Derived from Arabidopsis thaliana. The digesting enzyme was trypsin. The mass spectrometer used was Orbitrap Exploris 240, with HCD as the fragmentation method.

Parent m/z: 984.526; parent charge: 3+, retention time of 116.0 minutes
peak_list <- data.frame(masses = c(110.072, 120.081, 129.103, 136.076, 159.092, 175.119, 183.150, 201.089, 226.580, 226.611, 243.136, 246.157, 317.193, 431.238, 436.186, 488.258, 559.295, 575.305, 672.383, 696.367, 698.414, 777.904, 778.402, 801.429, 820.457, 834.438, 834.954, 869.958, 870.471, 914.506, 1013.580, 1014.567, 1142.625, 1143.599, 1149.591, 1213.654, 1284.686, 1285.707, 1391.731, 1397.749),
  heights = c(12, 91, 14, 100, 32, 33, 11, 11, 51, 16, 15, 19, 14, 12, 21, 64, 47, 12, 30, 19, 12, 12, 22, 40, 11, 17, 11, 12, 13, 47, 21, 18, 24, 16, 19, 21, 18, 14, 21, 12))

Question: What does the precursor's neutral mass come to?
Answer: Multiplying (m/z − 1.00728) by 3 gives a neutral mass of 2950.556 Da.

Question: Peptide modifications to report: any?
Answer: No modifications to list.

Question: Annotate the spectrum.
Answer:
175.119  y1
246.157  y2
317.193  y3
431.238  y4
488.258  y5
559.295  y6
672.383  y7
801.429  y8
914.506  y9
1013.580  y10
1142.625  y11
1213.654  y12
1284.686  y13
1397.749  y14
436.186  b5
1149.591  b12
1391.731  b14
1285.707  y25-NH3++
201.089  internal-AE
243.136  internal-LE
136.076  Imm-Y

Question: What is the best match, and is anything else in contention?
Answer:
#1 YGSGAPVYLAAVLEYLAAEVLELAGNAAR (confident)

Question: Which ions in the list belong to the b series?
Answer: b5, b12 and b14.

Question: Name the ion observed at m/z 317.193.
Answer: The m/z 317.193 peak is y3, meaning the last 3 residues (AAR), charge 1+.